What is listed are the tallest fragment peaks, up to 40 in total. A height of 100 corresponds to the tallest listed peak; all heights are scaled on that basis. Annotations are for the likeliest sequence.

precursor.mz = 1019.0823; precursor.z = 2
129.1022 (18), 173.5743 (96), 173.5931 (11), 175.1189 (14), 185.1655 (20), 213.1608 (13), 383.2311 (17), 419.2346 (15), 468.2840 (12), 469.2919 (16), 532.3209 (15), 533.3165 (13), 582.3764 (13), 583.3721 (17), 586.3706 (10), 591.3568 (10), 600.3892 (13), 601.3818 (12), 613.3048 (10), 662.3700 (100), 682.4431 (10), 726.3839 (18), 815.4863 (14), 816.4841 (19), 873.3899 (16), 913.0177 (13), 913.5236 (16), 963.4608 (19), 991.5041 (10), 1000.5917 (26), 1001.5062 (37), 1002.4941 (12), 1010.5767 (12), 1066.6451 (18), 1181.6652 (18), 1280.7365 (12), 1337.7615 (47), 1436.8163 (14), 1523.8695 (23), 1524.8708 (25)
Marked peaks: 1337.76 y12, 1524.87 y14 M+1, 1523.87 y14, 185.17 a2, 816.48 y7, 1066.65 y9, 129.10 y1-H2O, 1181.67 y10, 383.23 b4-H2O, 913.52 y17^2 M+1, 1436.82 y13, 213.16 b2, 913.02 y17^2, 1280.74 y11, 1010.58 p-NH3^2
Candidate peptides:
1. VISTLSVGVDHLALDEIKK	0.90
Modified residues: none; Elemental formula: C91H157N23O29; Theoretical neutral mass: 2036.1518 Da; Error: -0.8 ppm; Matched intensity: 34%; Cleavages seen: 8 of 18; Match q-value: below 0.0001; Organism: Mus musculus; Order not shown by the fragments: V1-I2, S3-L5, H11-L12, A13-K19

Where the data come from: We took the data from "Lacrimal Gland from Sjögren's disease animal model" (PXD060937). The sample under study is from Mus musculus. Sample details: material: lacrimal gland; strain: NOR/LtJ (NOD-derived); health: Sjögren's disease model (dry eye); time: 38 weeks of age; extract: urea lysate, S-Trap tryptic digest. The protease used was trypsin. Data were collected with HCD fragmentation on Orbitrap Fusion ETD.